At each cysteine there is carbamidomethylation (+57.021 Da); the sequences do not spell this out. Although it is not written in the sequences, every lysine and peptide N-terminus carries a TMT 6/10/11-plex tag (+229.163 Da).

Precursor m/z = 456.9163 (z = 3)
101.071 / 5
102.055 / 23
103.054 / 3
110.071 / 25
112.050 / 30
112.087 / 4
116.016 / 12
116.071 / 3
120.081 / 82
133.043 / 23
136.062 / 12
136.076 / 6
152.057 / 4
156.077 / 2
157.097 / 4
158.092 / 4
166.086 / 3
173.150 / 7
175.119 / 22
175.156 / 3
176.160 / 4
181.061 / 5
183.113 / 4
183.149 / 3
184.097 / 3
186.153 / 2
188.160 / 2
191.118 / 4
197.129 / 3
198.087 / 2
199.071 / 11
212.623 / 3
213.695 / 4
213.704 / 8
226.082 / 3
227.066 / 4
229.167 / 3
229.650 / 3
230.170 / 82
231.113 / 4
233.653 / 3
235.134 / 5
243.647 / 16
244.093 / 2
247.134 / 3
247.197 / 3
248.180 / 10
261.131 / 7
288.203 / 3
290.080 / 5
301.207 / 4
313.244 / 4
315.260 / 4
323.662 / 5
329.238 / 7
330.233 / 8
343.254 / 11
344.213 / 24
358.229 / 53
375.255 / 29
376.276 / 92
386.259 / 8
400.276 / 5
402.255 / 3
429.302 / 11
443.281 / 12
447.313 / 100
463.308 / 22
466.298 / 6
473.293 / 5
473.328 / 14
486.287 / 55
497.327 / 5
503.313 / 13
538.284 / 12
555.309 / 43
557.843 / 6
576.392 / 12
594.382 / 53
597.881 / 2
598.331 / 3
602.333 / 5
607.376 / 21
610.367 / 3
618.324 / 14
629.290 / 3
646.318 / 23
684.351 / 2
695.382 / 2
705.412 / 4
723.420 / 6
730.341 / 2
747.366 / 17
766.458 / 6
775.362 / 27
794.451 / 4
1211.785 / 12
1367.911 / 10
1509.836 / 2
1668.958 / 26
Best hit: QQCEFAK
Conf.: confident
Not ruled out: none in contention
Molecular formula: C54[13C]8H99N13[15N]2O17S; Error: -0.2 ppm; Bonds covered: 6 of 6; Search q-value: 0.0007; Protein match: Adaptin ear-binding coat-associated protein 2 (NECAP2, Q9NVZ3); Protein positions: 131-137; Taxon: Homo sapiens; Observed mass: 1367.727 Da; Order not shown by the fragments: none
What each peak is: 376.276 (y1); 447.313 (y2); 594.382 (y3); 723.420 (y4); 358.229 (b1); 486.287 (b2); 646.318 (b3); 775.362 (b4); 429.302 (y2-H2O); 705.412 (y4-H2O); 629.290 (b3-NH3); 330.233 (a1); 618.324 (a3); 747.366 (a4); 101.071 (immonium Q); 102.055 (immonium E); 120.081 (immonium F); 133.043 (immonium C(cam)); 230.170 (whole tag)

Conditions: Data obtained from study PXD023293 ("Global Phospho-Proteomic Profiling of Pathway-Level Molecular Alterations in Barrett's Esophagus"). Source species: Homo sapiens. Sample conditions: material: esophageal biopsy; multiplexed: Barrett's esophagus, paired adjacent normal and non-Barrett's control biopsies. The proteins had been digested by trypsin. Spectrometer: Q Exactive HF-X. Fragment m/z values are singly charged equivalents where a charge could be assigned, and as recorded otherwise.